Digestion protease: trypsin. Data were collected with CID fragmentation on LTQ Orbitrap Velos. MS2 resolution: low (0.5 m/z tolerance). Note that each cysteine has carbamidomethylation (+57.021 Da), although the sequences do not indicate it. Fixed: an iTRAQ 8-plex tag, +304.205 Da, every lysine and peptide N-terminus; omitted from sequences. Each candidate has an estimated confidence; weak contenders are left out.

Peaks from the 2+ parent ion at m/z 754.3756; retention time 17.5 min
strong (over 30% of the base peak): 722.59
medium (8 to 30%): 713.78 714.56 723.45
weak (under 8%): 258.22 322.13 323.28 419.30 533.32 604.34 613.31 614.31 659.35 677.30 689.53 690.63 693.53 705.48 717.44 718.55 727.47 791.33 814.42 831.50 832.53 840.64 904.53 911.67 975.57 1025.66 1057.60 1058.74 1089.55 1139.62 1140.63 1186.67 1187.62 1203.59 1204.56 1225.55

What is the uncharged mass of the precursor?
M = (m/z − 1.00728) × 2 = 1506.737 Da.

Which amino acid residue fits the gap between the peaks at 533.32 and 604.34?
The difference is 71.02, which corresponds to alanine (A), residue mass 71.04.

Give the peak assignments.
y2 +M(+15.99)R	322.13
y5 +PEE	677.30
y6 +N	791.33
b1 +N	419.30
b2 +N	533.32
b3 +A	604.34
b4 +L	717.44
b5 +N	831.50
b7 +PE	1057.60
b8 +E	1186.67
y5-H2O	659.35
b5-NH3	814.42
b7 isotope	1058.74

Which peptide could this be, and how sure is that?
NNALNPEEM(+15.99)R
Assignment confidence: 0.99

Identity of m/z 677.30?
The identity of the m/z 677.30 peak is y5: the last 5 residues (PEEMR), charge 1+.